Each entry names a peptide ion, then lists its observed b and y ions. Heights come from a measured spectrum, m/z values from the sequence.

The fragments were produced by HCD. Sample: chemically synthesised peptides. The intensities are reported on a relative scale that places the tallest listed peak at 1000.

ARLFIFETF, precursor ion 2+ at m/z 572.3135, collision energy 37
m/z 166.09 | abundance 1000 | id y1
m/z 228.15 | abundance 100 | id b2
m/z 267.13 | abundance 530 | id y2
m/z 341.23 | abundance 55 | id b3
m/z 488.30 | abundance 369 | id b4
m/z 601.38 | abundance 744 | id b5
m/z 748.45 | abundance 546 | id b6
m/z 877.49 | abundance 906 | id b7
m/z 978.54 | abundance 113 | id b8

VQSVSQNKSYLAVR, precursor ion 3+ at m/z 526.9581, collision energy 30
m/z 175.12 | abundance 50 | id y1
m/z 228.13 | abundance 196 | id b2
m/z 274.19 | abundance 25 | id y2
m/z 315.17 | abundance 35 | id b3
m/z 345.22 | abundance 57 | id y3
m/z 458.31 | abundance 81 | id y4
m/z 475.77 | abundance 27 | id y8^2+
m/z 539.80 | abundance 16 | id y9^2+
m/z 583.32 | abundance 329 | id y10^2+
m/z 621.37 | abundance 82 | id y5
m/z 632.85 | abundance 107 | id y11^2+
m/z 676.37 | abundance 1000 | id y12^2+
m/z 708.40 | abundance 197 | id y6
m/z 740.40 | abundance 143 | id y13^2+
m/z 836.50 | abundance 59 | id y7
m/z 950.54 | abundance 76 | id y8
m/z 1078.60 | abundance 23 | id y9
m/z 1165.63 | abundance 44 | id y10

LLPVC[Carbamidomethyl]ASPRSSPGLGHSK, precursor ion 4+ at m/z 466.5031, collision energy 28
m/z 147.11 | abundance 18 | id y1
m/z 186.11 | abundance 9 | id y3^2+
m/z 214.62 | abundance 27 | id y4^2+
m/z 227.18 | abundance 187 | id b2
m/z 234.14 | abundance 63 | id y2
m/z 271.16 | abundance 22 | id y5^2+
m/z 348.20 | abundance 23 | id y7^2+
m/z 371.20 | abundance 26 | id y3
m/z 428.23 | abundance 123 | id y4
m/z 480.91 | abundance 110 | id y14^3+
m/z 513.93 | abundance 45 | id y15^3+
m/z 541.31 | abundance 27 | id y5
m/z 546.28 | abundance 1000 | id y16^3+
m/z 561.80 | abundance 55 | id y11^2+
m/z 583.97 | abundance 15 | id y17^3+
m/z 598.33 | abundance 35 | id y6
m/z 605.32 | abundance 115 | id y12^2+
m/z 640.84 | abundance 204 | id y13^2+
m/z 695.38 | abundance 25 | id y7
m/z 720.85 | abundance 797 | id y14^2+
m/z 770.39 | abundance 229 | id y15^2+
m/z 782.42 | abundance 4 | id y8
m/z 869.45 | abundance 4 | id y9

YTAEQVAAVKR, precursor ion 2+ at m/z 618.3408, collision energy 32
m/z 175.12 | abundance 277 | id y1
m/z 265.12 | abundance 252 | id b2
m/z 303.21 | abundance 89 | id y2
m/z 336.16 | abundance 43 | id b3
m/z 386.25 | abundance 48 | id y7^2+
m/z 402.28 | abundance 70 | id y3
m/z 450.77 | abundance 81 | id y8^2+
m/z 465.20 | abundance 88 | id b4
m/z 473.32 | abundance 226 | id y4
m/z 486.29 | abundance 228 | id y9^2+
m/z 536.81 | abundance 277 | id y10^2+
m/z 544.36 | abundance 756 | id y5
m/z 593.26 | abundance 49 | id b5
m/z 643.42 | abundance 626 | id y6
m/z 692.33 | abundance 28 | id b6
m/z 771.48 | abundance 761 | id y7
m/z 900.53 | abundance 575 | id y8
m/z 933.47 | abundance 23 | id b9
m/z 971.56 | abundance 1000 | id y9
m/z 1072.61 | abundance 195 | id y10

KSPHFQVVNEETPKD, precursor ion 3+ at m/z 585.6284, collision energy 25
m/z 216.13 | abundance 76 | id b2
m/z 262.14 | abundance 83 | id y2
m/z 299.16 | abundance 53 | id b5^2+
m/z 359.19 | abundance 604 | id y3
m/z 363.19 | abundance 598 | id b6^2+
m/z 412.72 | abundance 932 | id b7^2+
m/z 416.69 | abundance 166 | id y7^2+
m/z 450.25 | abundance 196 | id b4
m/z 460.24 | abundance 231 | id y4
m/z 462.26 | abundance 855 | id b8^2+
m/z 466.22 | abundance 139 | id y8^2+
m/z 519.28 | abundance 224 | id b9^2+
m/z 583.80 | abundance 275 | id b10^2+
m/z 589.28 | abundance 222 | id y5
m/z 597.31 | abundance 116 | id b5
m/z 648.32 | abundance 307 | id b11^2+
m/z 653.32 | abundance 103 | id y11^2+
m/z 698.85 | abundance 378 | id b12^2+
m/z 718.33 | abundance 243 | id y6
m/z 721.85 | abundance 178 | id y12^2+
m/z 725.37 | abundance 154 | id b6
m/z 747.37 | abundance 47 | id b13^2+
m/z 770.38 | abundance 317 | id y13^2+
m/z 813.89 | abundance 351 | id y14^2+
m/z 824.44 | abundance 250 | id b7
m/z 832.37 | abundance 1000 | id y7
m/z 923.51 | abundance 92 | id b8
m/z 931.44 | abundance 400 | id y8
m/z 1030.51 | abundance 199 | id y9
m/z 1158.56 | abundance 37 | id y10